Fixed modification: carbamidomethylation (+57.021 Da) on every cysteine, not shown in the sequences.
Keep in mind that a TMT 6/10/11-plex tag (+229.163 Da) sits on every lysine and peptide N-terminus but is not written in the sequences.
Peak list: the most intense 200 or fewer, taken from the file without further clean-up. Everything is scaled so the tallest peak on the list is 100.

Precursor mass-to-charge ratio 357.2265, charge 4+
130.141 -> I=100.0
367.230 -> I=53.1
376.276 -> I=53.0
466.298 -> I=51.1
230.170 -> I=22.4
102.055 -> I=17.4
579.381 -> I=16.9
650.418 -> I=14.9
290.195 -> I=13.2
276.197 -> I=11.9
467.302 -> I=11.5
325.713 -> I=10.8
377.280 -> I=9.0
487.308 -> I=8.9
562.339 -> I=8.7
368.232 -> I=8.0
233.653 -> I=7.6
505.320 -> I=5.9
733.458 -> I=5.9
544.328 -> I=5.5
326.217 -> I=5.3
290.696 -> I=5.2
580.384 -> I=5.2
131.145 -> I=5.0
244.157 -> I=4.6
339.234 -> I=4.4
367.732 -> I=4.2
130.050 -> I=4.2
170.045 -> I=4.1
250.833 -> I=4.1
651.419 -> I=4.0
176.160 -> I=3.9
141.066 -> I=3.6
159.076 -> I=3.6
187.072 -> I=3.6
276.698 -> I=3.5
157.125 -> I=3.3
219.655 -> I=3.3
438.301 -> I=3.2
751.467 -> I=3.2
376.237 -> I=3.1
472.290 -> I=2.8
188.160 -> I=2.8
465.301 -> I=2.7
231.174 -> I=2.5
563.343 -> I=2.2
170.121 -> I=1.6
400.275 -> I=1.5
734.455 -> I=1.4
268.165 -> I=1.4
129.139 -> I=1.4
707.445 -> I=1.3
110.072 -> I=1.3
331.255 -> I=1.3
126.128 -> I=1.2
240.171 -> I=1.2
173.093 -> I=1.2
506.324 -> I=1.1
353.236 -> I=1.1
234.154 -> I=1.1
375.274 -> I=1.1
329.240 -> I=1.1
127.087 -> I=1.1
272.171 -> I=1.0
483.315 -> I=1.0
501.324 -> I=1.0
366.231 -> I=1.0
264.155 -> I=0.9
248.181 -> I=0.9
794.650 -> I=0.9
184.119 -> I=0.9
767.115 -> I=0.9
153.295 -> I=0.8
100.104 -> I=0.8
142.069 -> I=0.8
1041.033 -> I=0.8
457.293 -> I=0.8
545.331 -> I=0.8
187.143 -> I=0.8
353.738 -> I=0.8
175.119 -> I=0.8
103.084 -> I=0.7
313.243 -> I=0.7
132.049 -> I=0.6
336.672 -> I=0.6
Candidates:
#1 HVLATLGEK [very high]
Modified residues: only the fixed ones
Monoisotopic mass: 1424.8757 Da
Mass error: +0.8 ppm
Share of listed intensity explained: 86%
Bonds covered: 8 of 8
Residues whose order the peaks leave open: none
Annotated peaks:
mz,ion
102.055,E immonium
110.072,H immonium
126.128,reporter ion
129.139,reporter ion
130.141,reporter ion
131.145,reporter ion
159.076,int GE-CO
173.093,int AT
184.119,b1²⁺
187.072,int GE
230.170,intact tag
231.174,intact tag isotope
233.653,b2²⁺
234.154,b2²⁺ isotope
244.157,y2-H2O²⁺
290.195,b3²⁺
290.696,b3²⁺ isotope
325.713,b4²⁺
326.217,b4²⁺ isotope
339.234,a1
367.230,b1
368.232,b1 isotope
376.237,b5²⁺
376.276,y1
377.280,y1 isotope
438.301,a2
466.298,b2
467.302,b2 isotope
472.290,y7-NH3²⁺
487.308,y2-H2O
505.320,y2
506.324,y2 isotope
544.328,y3-H2O
545.331,y3-H2O isotope
562.339,y3
563.343,y3 isotope
579.381,b3
580.384,b3 isotope
650.418,b4
651.419,b4 isotope
733.458,b5-H2O
734.455,b5-H2O isotope
751.467,b5

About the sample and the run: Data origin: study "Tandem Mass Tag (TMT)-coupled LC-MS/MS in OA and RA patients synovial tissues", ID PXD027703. Taxon: Homo sapiens. Recorded for this sample: run type: fraction series; material: synovial tissue; mixed groups: rheumatoid arthritis pools and osteoarthritis pools; extract: high pH reversed-phase peptide fraction. The protein sample was treated with trypsin for digestion. Note that the data were acquired on Q Exactive with HCD fragmentation.